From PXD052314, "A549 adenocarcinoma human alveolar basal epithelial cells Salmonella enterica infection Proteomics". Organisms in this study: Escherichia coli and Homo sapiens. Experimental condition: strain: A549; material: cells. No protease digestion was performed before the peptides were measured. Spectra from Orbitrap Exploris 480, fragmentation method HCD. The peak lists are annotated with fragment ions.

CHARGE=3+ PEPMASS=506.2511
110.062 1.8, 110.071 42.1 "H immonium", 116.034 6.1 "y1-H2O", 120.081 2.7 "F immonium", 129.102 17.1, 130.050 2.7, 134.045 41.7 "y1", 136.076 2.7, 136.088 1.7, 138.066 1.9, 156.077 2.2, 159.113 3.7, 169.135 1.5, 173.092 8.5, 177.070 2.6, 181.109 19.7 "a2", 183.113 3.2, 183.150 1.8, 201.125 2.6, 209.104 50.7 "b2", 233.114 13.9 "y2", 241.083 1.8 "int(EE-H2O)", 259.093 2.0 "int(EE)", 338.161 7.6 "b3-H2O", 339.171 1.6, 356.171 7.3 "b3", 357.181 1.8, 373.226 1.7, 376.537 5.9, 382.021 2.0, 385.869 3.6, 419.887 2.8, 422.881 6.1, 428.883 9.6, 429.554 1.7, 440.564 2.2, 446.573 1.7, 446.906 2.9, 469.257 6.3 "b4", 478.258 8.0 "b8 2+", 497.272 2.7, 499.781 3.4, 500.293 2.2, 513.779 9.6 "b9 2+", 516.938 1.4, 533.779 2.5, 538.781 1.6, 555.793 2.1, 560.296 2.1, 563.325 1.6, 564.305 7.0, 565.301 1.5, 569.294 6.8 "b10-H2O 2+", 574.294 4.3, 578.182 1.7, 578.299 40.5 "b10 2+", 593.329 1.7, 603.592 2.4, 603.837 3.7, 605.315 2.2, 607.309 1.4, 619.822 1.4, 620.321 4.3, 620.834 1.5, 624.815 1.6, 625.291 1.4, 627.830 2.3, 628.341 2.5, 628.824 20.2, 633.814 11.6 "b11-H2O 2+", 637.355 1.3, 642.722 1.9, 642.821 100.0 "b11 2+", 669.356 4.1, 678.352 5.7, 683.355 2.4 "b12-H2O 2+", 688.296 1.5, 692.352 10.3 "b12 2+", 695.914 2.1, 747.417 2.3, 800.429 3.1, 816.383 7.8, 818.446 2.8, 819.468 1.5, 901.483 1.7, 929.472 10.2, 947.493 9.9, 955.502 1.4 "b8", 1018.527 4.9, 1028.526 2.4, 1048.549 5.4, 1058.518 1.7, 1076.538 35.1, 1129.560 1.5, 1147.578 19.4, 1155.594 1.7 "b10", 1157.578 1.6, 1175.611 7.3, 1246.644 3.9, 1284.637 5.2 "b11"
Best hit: HAFIKRSDAEEVD
P(correct): 99%
Modified residues: none | Elemental formula: C65H101N19O23 | Calculated monoisotopic mass: 1515.7318 Da | Backbone bonds with an ion: 8 of 12 | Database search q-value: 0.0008 | Residues whose order the peaks leave open: H1-A2, K5-D8